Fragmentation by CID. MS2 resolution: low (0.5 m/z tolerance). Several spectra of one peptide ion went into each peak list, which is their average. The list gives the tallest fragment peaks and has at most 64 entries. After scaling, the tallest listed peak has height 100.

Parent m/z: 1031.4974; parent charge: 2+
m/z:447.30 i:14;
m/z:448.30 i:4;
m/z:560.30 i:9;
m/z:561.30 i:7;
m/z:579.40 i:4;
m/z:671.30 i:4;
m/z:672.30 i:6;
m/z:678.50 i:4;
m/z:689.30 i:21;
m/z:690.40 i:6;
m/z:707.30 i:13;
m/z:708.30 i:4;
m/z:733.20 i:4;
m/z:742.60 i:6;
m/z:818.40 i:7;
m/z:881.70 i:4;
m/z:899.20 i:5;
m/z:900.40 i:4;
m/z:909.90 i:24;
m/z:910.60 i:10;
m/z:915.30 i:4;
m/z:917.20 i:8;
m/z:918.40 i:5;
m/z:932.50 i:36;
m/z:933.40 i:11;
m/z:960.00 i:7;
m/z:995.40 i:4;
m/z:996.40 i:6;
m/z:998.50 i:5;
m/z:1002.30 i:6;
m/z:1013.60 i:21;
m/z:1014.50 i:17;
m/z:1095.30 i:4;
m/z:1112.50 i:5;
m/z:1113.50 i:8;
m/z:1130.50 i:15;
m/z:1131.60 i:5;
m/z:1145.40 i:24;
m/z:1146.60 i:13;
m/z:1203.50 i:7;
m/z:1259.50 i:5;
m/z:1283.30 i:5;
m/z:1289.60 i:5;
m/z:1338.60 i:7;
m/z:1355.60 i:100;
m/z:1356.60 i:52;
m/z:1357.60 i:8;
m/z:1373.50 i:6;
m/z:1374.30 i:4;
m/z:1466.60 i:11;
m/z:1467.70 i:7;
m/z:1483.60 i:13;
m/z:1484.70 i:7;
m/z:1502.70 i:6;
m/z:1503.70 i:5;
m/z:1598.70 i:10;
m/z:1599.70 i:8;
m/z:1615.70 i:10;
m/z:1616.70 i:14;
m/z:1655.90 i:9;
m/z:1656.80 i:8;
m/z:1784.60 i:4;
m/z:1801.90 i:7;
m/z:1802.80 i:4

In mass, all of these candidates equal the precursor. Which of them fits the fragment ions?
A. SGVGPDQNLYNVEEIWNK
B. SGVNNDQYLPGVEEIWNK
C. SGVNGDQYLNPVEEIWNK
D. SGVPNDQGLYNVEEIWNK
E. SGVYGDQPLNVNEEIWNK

E, that is, SGVYGDQPLNVNEEIWNK. Count the b and y ions that match: 12 for A, 11 for B, 12 for C, 11 for D and 21 for E.

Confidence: 99%
Labelled peaks:
447.30 y3
560.30 y4
818.40 y6
932.50 y7
1145.40 y9
1355.60 y11
678.50 y11(2+)
1483.60 y12
742.60 y12(2+)
1598.70 y13
1655.90 y14
909.90 y15(2+)
579.40 b6
707.30 b7
917.20 b9
1130.50 b11
1373.50 b13
1502.70 b14
1615.70 b15
671.30 y5-H2O
672.30 y5-NH3
915.30 y7-NH3
1338.60 y11-NH3
1466.60 y12-NH3
1112.50 b11-H2O
1113.50 b11-NH3
689.30 y5 or b7-H2O
1013.60 b10-H2O or y8-H2O
448.30 y3 M+1
708.30 b7 M+1
933.40 y7 M+1
1131.60 b11 M+1
1146.60 y9 M+1
1356.60 y11 M+1
1374.30 b13 M+1
1467.70 y12-NH3 M+1
1503.70 b14 M+1
1599.70 y13 M+1
1656.80 y14 M+1